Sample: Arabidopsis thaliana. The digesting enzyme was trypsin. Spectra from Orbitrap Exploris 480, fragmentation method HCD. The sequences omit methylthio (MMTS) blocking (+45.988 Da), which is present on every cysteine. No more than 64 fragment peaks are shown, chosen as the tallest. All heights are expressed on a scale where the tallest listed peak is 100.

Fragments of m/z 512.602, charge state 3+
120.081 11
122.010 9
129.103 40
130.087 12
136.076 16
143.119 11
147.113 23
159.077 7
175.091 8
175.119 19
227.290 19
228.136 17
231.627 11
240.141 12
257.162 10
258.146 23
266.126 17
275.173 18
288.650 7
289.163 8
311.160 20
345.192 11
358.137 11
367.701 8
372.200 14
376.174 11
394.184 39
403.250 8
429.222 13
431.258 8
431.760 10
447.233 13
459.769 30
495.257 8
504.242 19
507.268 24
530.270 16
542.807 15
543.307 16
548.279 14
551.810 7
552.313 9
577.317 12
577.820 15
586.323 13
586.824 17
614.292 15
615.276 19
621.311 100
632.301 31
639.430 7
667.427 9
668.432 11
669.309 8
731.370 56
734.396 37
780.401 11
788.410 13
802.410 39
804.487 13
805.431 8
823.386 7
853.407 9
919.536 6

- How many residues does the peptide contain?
  13 residues long.

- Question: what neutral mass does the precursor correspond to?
  Taking the proton mass 1.00728 off the m/z and then multiplying by 3 gives 1534.784 Da.

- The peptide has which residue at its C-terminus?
  It is lysine (K).

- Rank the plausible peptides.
    HQQLNIAVQNDQK, 0.99

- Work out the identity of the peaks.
  621.311	b(5)
731.370	y(6)
129.103	y(1)-H2O
394.184	b(3)
802.410	y(7)
734.396	b(6)
632.301	y(5)
507.268	b(4)
147.113	y(1)
258.146	y(2)-NH3
311.160	b(5)²⁺
615.276	y(5)-NH3
504.242	y(4)
275.173	y(2)
266.126	b(2)
228.136	LN internal
614.292	y(5)-H2O
788.410	b(7)-NH3
130.087	y(1)-NH3
376.174	b(3)-H2O
358.137	QND internal
257.162	y(2)-H2O
805.431	b(7)
367.701	b(6)²⁺